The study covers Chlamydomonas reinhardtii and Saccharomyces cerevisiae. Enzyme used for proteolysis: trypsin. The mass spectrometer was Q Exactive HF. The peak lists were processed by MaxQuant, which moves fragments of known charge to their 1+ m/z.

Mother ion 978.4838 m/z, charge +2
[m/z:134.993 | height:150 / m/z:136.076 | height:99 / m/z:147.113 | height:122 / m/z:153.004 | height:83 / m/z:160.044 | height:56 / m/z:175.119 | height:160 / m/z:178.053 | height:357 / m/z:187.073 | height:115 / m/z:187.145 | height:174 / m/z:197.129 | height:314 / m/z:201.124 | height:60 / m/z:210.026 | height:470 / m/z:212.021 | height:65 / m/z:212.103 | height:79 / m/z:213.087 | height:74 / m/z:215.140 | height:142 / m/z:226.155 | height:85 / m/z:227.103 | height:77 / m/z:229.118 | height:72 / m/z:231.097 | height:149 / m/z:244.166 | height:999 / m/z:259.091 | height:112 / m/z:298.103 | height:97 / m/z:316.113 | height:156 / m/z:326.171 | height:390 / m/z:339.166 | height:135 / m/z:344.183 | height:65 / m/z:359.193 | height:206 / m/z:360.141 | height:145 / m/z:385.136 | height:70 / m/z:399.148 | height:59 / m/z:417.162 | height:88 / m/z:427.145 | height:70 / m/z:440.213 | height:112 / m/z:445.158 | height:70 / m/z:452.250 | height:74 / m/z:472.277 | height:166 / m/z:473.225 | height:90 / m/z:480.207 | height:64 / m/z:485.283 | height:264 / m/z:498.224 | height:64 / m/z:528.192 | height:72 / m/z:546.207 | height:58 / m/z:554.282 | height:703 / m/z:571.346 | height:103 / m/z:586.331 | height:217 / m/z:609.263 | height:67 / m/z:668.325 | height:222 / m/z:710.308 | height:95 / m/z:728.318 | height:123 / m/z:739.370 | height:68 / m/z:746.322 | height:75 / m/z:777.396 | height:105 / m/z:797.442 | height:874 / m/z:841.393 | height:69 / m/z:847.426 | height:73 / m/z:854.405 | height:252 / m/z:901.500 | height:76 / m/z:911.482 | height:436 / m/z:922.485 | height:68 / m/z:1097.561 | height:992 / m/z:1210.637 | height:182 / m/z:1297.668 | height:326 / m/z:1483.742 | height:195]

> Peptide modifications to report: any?
No, there is none to report.

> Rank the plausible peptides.
ITEEGESIWNPEVIDPK
ID confidence: very strong

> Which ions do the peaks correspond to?
y1 (147.11) | int EG (187.07) | a2 (187.15) | b2-H2O (197.13) | int SI (201.12) | int NP (212.10) | int DP (213.09) | b2 (215.14) | y2-H2O (226.16) | int PE (227.10) | int EV (229.12) | int TE (231.10) | y2 (244.17) | int EE (259.09) | int EEG-H2O (298.10) | int EEG (316.11) | b3-H2O (326.17) | b3 (344.18) | y3 (359.19) | int TEE (360.14) | int TEEG (417.16) | int NPEV (440.21) | int EEGE (445.16) | y4 (472.28) | b4 (473.23) | int PEVID (554.28) | y5 (571.35) | b7-H2O (728.32) | b7 (746.32) | y7 (797.44) | b8-H2O (841.39) | y8 (911.48) | y9 (1097.56) | y10 (1210.64) | y11 (1297.67) | y13 (1483.74)